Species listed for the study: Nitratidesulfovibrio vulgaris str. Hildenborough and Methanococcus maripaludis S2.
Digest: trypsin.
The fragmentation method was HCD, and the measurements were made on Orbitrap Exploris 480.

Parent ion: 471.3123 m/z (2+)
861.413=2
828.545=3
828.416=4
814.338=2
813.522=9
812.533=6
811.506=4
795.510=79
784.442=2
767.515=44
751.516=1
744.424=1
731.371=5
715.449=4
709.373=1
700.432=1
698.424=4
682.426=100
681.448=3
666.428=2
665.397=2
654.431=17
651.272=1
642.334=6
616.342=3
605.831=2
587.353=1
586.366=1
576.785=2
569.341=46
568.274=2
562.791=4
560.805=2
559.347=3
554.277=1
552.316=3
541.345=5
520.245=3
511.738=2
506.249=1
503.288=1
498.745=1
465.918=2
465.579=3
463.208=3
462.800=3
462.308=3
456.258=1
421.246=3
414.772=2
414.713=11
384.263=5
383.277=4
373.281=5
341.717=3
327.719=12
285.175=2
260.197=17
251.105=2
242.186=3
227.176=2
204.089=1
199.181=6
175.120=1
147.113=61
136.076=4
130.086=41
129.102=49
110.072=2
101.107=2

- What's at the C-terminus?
  Lysine (K).

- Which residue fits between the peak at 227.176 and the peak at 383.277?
  The residue matching the gap of 156.101 is arginine (R), residue mass 156.101.

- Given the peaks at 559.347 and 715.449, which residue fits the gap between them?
  For a gap of 156.102, the match is arginine (R), with residue mass 156.101.

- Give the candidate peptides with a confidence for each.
  ILRGELLK [secure]

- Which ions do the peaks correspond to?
  imm. K 101.11, y1-H2O 129.10, y1-NH3 130.09, y1 147.11, a2 199.18, b2 227.18, y2-H2O 242.19, y2 260.20, b5^2+ 285.18, b6^2+ 341.72, y3 373.28, b3 383.28, y7^2+ 414.77, internal-LRGE 456.26, prec-H2O^2+ 462.31, prec-NH3^2+ 462.80, a5 541.35, b5-NH3 552.32, y5 559.35, b5 569.34, a6 654.43, b6-NH3 665.40, b6 682.43, y6-NH3 698.42, y6 715.45, a7 767.52, b7 795.51, y7-NH3 811.51

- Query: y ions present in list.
  y1, y2, y3, y5, y6 and y7.

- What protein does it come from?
  Adenylosuccinate lyase (purB, Q6LYM0, Methanococcus maripaludis), residues 128 to 135.

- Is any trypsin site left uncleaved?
  Missed cleavage count: 1; located after R3.